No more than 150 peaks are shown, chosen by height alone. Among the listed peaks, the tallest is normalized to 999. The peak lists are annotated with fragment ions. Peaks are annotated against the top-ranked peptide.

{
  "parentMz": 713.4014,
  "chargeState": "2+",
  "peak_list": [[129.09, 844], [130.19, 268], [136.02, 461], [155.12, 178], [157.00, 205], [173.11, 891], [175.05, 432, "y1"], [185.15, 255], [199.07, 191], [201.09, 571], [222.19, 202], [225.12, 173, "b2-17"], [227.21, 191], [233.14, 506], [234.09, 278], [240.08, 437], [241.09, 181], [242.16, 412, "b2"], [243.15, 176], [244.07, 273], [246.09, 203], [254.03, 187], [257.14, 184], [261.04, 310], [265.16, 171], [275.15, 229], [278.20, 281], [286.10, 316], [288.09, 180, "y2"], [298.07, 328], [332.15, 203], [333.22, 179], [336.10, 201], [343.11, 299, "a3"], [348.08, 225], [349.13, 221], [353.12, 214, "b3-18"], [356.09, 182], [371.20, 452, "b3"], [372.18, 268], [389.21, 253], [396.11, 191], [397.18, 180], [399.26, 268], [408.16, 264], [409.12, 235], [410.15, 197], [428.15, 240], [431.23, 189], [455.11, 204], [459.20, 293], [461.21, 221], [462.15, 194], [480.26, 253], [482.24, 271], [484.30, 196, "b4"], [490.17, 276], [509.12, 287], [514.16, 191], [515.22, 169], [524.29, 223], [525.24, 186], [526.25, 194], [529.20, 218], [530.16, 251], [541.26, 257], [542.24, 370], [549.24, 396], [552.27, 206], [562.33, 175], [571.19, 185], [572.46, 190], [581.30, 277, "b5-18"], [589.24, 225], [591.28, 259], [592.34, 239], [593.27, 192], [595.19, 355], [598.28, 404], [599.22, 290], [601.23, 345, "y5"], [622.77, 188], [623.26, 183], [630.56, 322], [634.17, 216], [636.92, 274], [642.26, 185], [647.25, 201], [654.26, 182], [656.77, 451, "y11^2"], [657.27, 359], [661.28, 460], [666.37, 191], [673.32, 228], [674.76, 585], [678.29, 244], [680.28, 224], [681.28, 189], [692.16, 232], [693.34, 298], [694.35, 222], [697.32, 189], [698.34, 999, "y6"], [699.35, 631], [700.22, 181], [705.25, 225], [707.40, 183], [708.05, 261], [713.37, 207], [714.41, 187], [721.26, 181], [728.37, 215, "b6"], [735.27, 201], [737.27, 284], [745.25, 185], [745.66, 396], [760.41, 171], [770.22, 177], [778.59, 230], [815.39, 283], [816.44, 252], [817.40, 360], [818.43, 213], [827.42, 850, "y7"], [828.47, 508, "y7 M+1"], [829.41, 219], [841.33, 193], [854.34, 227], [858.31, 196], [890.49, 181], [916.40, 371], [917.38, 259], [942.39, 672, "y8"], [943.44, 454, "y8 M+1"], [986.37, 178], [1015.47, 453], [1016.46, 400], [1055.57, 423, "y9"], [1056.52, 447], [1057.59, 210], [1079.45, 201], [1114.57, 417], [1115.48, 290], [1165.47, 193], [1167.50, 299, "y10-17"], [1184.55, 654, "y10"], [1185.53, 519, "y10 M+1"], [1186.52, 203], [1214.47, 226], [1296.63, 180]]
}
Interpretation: IKEIDEPEAILR
Conf.: very high, 99%
Mods: none
Monoisotopic mass: 1424.7875 Da
Error: +0.5 ppm
Explained intensity: 21%
Backbone bonds with an ion: 9 of 11
Protein: GerMN domain-containing protein (Tery_1316, Q116D4)
Residues: 115-126
Taxon: Trichodesmium erythraeum
Observed mass: 1424.788 Da

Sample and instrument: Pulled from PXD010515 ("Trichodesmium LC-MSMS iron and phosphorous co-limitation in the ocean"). The sample material stems from Trichodesmium erythraeum IMS101. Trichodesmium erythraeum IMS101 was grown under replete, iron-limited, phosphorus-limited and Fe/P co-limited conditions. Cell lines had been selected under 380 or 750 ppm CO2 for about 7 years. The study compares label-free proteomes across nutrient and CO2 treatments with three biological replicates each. Experimental condition: strain: IMS101. Cleavage enzyme: trypsin. Source instrument: Orbitrap Fusion. Fragments were measured at unit resolution, so match them within 0.5 m/z.